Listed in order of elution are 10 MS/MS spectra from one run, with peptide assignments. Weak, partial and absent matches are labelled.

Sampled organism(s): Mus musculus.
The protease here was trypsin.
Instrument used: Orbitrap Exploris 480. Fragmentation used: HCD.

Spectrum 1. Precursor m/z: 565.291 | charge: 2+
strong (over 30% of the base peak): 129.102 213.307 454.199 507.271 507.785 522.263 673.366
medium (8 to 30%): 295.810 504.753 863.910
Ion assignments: 522.263 [y(4)] | 129.102 [y(1)-H2O]
First choice: KDNHLNFNK - 0.60

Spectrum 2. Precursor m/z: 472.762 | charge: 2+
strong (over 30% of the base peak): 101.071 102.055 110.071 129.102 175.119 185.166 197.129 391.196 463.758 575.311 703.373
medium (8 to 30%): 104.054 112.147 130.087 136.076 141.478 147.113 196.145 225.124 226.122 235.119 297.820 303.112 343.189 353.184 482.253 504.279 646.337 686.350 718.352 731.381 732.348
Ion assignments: 175.119 [y(1)] | 391.196 [y(3)] | 504.279 [y(4)] | 575.311 [y(5)] | 703.373 [y(6)] | 686.350 [y(6)-NH3] | 343.189 [y(6)-H2O++] | 225.124 [b(2)-NH3] | 353.184 [b(3)-NH3] | 101.071 [a(1)] | 463.758 [p-H2O++] | 102.055 [immonium E]
First choice: QLQAISER - 0.95
Matched intensity: 47% | Order taken from the database: Q1-L2, S6-E7

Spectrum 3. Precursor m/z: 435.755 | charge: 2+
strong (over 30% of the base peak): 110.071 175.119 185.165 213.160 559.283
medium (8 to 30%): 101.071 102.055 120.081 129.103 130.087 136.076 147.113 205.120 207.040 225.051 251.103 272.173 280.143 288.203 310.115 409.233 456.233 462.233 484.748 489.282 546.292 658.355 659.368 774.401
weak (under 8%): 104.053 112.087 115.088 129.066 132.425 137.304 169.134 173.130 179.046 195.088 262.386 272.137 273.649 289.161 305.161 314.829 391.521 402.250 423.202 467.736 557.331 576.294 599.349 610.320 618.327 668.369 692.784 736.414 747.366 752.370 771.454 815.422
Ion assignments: 175.119 [y(1)] | 462.233 [y(4)] | 559.283 [y(5)] | 280.143 [y(5)++] | 658.355 [y(6)] | 213.160 [b(2)] | 272.137 [y(2)-H2O] | 185.165 [a(2)] | 112.087 [immonium R-NH3]
First choice: VLVPATDR - 0.55

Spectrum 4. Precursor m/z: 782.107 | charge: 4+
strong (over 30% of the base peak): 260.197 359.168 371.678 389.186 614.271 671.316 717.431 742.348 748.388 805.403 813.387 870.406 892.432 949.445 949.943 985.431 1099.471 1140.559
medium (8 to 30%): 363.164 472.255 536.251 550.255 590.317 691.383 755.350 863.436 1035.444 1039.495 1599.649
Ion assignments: nothing assigned
First choice: no confident match

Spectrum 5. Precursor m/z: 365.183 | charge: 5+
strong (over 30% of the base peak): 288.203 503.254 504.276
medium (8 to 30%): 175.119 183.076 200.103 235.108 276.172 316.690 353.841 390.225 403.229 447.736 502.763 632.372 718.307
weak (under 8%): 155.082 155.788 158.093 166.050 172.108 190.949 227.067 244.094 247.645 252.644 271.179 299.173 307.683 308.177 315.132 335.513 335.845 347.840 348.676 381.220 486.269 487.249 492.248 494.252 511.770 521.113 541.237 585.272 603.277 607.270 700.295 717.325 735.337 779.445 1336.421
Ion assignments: nothing assigned
First choice: not identified

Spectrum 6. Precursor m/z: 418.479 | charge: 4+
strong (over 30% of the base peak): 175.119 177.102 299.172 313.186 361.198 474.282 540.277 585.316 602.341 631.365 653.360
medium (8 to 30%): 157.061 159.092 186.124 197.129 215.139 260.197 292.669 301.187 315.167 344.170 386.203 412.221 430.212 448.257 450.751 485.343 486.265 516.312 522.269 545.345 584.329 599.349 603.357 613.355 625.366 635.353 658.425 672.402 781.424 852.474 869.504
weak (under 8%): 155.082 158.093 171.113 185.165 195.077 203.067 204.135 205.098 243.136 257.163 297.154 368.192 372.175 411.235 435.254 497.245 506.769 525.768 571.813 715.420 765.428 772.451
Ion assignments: 485.343 [y(4)] | 450.751 [y(7)++] | 571.813 [y(9)++] | 171.113 [b(2)] | 299.172 [b(3)] | 430.212 [b(4)]
First choice: LGQMVLEYDHPLKK - 0.90
Matched intensity: 7% | Order taken from the database: L1-G2, L6-E7, Y8-H10, P11-K14
Probable second peptide in the scan: AGKEPGLQIWR/3 at m/z 418.90, with 175.119 [y(1)] | 257.163 [b(3)] | 361.198 [y(2)] | 386.203 [b(4)] | 474.282 [y(3)] | 540.277 [b(6)] | 602.341 [y(4)] | 653.360 [b(7)] | 772.451 [y(6)] | 781.424 [b(8)] | 869.504 [y(7)]

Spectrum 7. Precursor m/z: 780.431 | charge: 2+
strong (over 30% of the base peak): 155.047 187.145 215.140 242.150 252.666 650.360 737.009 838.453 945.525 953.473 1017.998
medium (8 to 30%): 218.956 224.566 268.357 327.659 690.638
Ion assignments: 945.525 [y(8)] | 215.140 [b(2)] | 187.145 [a(2)]
First choice: TLEASLGLKEIEEK - 0.60

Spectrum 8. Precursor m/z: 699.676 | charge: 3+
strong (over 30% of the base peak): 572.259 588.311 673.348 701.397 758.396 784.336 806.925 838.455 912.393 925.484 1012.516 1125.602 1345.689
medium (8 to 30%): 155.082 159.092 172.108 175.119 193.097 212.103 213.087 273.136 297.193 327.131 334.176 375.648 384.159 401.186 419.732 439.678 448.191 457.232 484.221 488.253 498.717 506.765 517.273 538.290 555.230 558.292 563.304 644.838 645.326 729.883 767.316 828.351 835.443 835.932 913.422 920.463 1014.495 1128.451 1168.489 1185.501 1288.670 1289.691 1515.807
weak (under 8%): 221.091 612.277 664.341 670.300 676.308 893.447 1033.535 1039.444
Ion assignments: 558.292 [y(5)] | 920.463 [y(8)] | 1033.535 [y(9)] | 517.273 [y(9)++] | 401.186 [b(3)] | 676.308 [b(5)] | 384.159 [b(3)-NH3]
First choice: REDFQM[Oxidation]QLLSQFPNAEK - 0.85
Matched intensity: 5% | Order taken from the database: R1-D3, F4-Q5, M6-L8, S10-F12, P13-K17
Probable second peptide in the scan: NWRDPDQTDGPGLGYLSSHIANVER/4 at m/z 700.09, with 175.119 [y(1)] | 457.232 [b(3)] | 572.259 [b(4)] | 588.311 [y(5)] | 701.397 [y(6)] | 838.455 [y(7)] | 1125.602 [y(10)] | 1185.501 [b(10)] | 1288.670 [y(11)] | 1345.689 [y(12)] | 1515.807 [y(14)]

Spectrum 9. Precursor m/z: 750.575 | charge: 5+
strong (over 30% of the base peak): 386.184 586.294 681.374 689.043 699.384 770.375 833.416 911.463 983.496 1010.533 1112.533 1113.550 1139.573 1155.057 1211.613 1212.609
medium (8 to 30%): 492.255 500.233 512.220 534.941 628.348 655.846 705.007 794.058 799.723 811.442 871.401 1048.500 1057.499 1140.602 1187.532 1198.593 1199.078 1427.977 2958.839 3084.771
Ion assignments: 811.442 [y(8)] | 983.496 [y(10)] | 492.255 [y(10)++] | 1112.533 [y(11)] | 1211.613 [y(12)] | 655.846 [y(13)++] | 705.007 [y(20)+++] | 1155.057 [y(22)++] | 770.375 [y(22)+++] | 1198.593 [y(23)++] | 386.184 [b(3)] | 586.294 [b(5)] | 699.384 [b(6)] | 911.463 [b(8)] | 1010.533 [b(9)] | 1139.573 [b(10)] | 1048.500 [y(20)-NH3++] | 681.374 [b(6)-H2O] | 1212.609 [y(12) 13C]
First choice: TFHLSLPDVELTSPVSSHAEYQVVEGDGDGGHKLK - 0.90
Matched intensity: 68% | Order taken from the database: T1-H3, L4-S5, P7-D8, L11-T12, P14-V15, S16-Q22, G26-D27, G28-K35

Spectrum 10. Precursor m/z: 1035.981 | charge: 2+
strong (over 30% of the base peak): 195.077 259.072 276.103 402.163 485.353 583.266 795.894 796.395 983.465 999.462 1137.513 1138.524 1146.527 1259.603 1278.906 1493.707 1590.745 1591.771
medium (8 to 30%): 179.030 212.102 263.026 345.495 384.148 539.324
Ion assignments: 276.103 [b(3)] | 1137.513 [b(9)] | 1493.707 [b(12)] | 983.465 [b(17)++] | 1138.524 [b(9) 13C]
First choice: MSGLRYNEWLQDGSQLSS - 0.60